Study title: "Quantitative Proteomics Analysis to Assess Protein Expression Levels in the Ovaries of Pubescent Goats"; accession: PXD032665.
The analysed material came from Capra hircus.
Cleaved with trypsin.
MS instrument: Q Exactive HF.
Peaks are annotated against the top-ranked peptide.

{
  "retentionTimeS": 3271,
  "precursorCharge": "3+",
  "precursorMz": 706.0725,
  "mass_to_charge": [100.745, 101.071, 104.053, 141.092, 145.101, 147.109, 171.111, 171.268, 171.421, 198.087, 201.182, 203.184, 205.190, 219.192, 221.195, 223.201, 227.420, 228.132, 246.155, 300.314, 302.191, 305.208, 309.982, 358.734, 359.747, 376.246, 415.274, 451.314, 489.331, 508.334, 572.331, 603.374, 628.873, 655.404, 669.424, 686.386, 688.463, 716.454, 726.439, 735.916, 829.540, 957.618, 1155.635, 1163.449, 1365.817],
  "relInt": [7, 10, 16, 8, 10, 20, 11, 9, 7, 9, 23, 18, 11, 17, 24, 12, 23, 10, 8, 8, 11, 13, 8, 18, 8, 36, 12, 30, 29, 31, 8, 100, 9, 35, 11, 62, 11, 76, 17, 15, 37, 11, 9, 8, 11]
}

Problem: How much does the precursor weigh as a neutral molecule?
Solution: 2115.196 Da [(m/z − 1.00728) × 3].

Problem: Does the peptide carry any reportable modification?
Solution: Yes. Modification(s): an iTRAQ 8-plex tag on the N-terminus and an iTRAQ 8-plex tag on K14.

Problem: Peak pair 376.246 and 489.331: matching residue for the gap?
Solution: The residue matching the gap of 113.085 is leucine or isoleucine (L/I), residue mass 113.084.

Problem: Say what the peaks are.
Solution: 603.374 = b3 | 716.454 = b4 | 829.540 = b5 | 376.246 = b1 | 655.404 = y3 | 508.334 = y2 | 451.314 = y1 | 489.331 = b2 | 726.439 = y4 | 104.053 = immonium M | 305.208 = whole tag | 688.463 = a4 | 228.132 = internal-LN | 101.071 = immonium Q | 246.155 = y2-NH3++

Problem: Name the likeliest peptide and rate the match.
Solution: (+304.21)-ALNILQSTNMAFGK(+304.21) (near certain, 99%)

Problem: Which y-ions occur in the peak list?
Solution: y1, y2, y3 and y4.

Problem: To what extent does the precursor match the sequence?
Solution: From the calculated m/z, 706.0730, an error of -0.7 ppm follows.

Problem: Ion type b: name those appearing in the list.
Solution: b1, b2, b3, b4 and b5.

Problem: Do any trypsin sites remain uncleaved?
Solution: The peptide contains none.